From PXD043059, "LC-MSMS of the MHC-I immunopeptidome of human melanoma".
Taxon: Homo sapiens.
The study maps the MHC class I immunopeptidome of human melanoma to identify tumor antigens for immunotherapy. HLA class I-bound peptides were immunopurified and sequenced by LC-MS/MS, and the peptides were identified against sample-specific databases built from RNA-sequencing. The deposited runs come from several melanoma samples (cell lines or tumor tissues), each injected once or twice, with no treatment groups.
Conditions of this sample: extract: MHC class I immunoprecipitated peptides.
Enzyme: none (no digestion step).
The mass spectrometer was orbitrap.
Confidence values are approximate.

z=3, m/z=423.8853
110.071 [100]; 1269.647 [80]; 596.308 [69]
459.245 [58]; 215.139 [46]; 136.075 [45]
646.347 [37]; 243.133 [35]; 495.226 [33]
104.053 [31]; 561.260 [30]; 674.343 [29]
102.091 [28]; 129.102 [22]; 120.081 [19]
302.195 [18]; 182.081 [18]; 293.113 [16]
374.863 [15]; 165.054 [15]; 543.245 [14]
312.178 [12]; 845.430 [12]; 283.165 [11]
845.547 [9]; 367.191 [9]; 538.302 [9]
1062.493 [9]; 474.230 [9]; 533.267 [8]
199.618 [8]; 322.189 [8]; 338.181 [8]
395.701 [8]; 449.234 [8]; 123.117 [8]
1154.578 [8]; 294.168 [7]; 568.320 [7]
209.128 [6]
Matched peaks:
  104.053 imm. M
  110.071 imm. H
  120.081 imm. F
  322.189 y(2)
  338.181 internal SLH
  459.245 y(3)
  474.230 b(3)
  533.267 a(4)
  543.245 b(4)-H2O
  561.260 b(4)
  596.308 y(4)
  646.347 a(5)
  674.343 b(5)
  1269.647 precursor
Leading candidate: RWMSLHHRF
Confidence: very high
Monoisotopic mass: 1268.6349 Da
Mass error: -0.7 ppm
Intensity explained: 54%
Bonds covered: 5 of 8
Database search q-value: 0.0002
From protein: Platelet-activating factor acetylhydrolase IB subunit alpha1 (PAFAH1B3, Q15102)
Observed mass: 1268.634 Da